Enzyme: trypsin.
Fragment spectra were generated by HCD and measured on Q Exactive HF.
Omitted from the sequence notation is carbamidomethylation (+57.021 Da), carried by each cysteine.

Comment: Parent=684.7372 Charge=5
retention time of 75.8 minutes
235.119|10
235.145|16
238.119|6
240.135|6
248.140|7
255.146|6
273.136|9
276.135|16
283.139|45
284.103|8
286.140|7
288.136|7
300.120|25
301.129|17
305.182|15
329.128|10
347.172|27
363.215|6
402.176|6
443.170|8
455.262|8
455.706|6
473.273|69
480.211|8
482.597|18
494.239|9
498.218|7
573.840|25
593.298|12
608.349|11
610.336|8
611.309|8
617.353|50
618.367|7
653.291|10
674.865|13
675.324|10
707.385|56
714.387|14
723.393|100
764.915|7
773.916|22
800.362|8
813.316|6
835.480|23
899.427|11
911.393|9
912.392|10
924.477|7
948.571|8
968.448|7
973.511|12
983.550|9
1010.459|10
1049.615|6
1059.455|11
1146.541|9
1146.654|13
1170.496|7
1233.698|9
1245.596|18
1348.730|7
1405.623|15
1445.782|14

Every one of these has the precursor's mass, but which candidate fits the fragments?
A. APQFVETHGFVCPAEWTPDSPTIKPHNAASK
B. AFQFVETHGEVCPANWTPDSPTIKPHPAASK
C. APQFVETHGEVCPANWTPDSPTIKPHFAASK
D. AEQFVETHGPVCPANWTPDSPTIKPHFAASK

The answer is AFQFVETHGEVCPANWTPDSPTIKPHPAASK, option B. b and y ions matched: 2 for A, 21 for B, 1 for C and 1 for D.

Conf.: 99%
Assignments: {"y14(2+)": 723.393, "y5": 473.273, "y7": 707.385, "y12(2+)": 617.353, "internal PAN": 283.139, "b3": 347.172, "internal PDS": 300.120, "y11(2+)": 573.840, "y8": 835.480, "y15(2+)": 773.916, "y14(3+)": 482.597, "b11": 1245.596, "internal NW": 301.129, "internal FQ": 276.135, "b12": 1405.623, "y3": 305.182, "y14-H2O(2+)": 714.387, "y14": 1445.782, "y11": 1146.654, "y13(2+)": 674.865, "y12-H2O(2+)": 608.349, "internal PH": 235.119, "internal CPA": 329.128, "internal NW-CO": 273.136, "y12": 1233.698, "b4": 494.239, "internal PDSPTI": 611.309, "y6": 610.336, "y5-H2O": 455.262, "internal CPAN": 443.170, "y9": 948.571, "internal FQ-CO": 248.140, "y15-H2O(2+)": 764.915, "internal WT": 288.136, "internal PDSPT": 498.218, "y13": 1348.730, "internal GEV": 286.140, "y10": 1049.615, "internal NWT": 402.176, "internal PAA": 240.135, "internal KPH": 363.215}